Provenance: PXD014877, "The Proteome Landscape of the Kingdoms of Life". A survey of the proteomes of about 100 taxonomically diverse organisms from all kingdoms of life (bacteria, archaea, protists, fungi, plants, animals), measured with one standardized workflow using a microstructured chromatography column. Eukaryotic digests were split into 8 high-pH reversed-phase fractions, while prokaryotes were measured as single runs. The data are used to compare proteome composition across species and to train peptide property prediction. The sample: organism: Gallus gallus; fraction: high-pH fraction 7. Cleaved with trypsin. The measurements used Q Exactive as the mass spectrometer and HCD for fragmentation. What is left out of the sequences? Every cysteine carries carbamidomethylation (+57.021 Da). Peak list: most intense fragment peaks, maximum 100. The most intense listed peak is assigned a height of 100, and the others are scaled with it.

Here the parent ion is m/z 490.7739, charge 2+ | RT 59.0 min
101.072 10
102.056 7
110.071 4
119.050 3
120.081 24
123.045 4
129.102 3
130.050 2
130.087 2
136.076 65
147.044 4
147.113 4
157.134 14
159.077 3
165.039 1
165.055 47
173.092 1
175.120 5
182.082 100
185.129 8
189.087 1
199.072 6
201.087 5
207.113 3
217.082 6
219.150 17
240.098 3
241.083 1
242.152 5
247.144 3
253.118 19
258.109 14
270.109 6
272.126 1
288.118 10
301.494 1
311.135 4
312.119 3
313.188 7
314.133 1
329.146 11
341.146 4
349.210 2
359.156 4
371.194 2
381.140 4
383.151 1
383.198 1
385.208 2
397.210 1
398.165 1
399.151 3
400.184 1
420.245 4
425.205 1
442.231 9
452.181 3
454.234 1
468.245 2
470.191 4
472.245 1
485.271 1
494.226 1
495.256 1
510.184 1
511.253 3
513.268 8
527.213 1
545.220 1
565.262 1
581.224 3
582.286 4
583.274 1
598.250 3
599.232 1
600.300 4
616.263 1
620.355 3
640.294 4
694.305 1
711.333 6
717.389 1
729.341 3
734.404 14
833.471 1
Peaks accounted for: 120.081 -> Imm-F, 129.102 -> y1-H2O, 130.087 -> y1-NH3, 147.113 -> y1, 219.150 -> a2, 247.144 -> b2, 349.210 -> y3, 420.245 -> y4, 620.355 -> y6, 734.404 -> y7, 833.471 -> y8
Match: FVNSIATTK, fair, 80%
Observed mass: 979.533 Da